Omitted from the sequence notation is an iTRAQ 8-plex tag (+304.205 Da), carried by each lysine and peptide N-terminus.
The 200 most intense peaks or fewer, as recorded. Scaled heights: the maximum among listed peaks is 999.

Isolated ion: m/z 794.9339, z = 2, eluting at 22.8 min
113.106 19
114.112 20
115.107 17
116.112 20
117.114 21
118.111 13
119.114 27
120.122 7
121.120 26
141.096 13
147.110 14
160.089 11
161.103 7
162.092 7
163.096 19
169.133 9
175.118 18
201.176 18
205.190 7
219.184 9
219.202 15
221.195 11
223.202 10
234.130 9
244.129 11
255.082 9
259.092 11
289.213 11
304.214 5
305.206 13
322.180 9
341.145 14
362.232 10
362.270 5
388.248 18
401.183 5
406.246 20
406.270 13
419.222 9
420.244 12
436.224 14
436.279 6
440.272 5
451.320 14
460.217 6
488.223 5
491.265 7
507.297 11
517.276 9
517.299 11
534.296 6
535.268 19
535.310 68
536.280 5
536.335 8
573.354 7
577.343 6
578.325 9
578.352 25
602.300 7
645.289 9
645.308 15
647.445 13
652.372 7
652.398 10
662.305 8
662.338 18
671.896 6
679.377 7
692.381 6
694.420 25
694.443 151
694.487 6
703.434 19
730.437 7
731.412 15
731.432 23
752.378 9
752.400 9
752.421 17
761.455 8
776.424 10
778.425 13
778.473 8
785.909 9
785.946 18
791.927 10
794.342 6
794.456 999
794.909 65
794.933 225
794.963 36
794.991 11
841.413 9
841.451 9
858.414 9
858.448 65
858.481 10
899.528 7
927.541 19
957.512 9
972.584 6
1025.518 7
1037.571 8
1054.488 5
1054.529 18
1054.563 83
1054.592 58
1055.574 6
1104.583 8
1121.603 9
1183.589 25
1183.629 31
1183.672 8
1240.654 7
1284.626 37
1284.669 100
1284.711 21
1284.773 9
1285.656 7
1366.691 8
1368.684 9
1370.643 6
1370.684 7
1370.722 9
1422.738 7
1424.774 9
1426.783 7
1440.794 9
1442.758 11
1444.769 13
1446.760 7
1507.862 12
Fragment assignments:
ion	m/z
tag reporter	113.106
tag reporter	114.112
tag reporter	115.107
tag reporter	116.112
tag reporter	117.114
tag reporter	118.111
tag reporter	119.114
tag reporter	120.122
tag reporter	121.120
y1	175.118
internal PEN	341.145
y3	436.224
b2-H2O	517.299
b2	535.310
y5-NH3	645.308
y5	662.338
a4	703.434
b4	731.432
prec 2+	794.933
y7-NH3	841.413
y7	858.448
b6	927.541
y8	957.512
y9	1054.563
y9 13C	1055.574
y10	1183.629
Interpretation: TEPVPVPENFR
Confidence: 99%
Modified residues: only the fixed ones
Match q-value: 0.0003
Observed mass: 1587.853 Da
Residues whose order the peaks leave open: P5-V6, P7-E8, N9-F10

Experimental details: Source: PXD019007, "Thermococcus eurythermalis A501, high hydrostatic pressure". Organism(s): Thermococcus eurythermalis. Quantitative proteomics of the hyperthermophilic, piezophilic archaeon Thermococcus eurythermalis A501 under extreme stresses, here high hydrostatic pressure. Cells grown at 40 MPa (at 85°C and 95°C) were compared with the optimal condition (85°C, pH 7, 2.3% NaCl, 10 MPa), using quadruplicate cultures and 8-plex iTRAQ labelling. Sample conditions: strain: A501; material: cells; medium: Thermococcales rich medium; genome: CP008887-CP008888. Protease: trypsin. The instrument was TripleTOF 5600.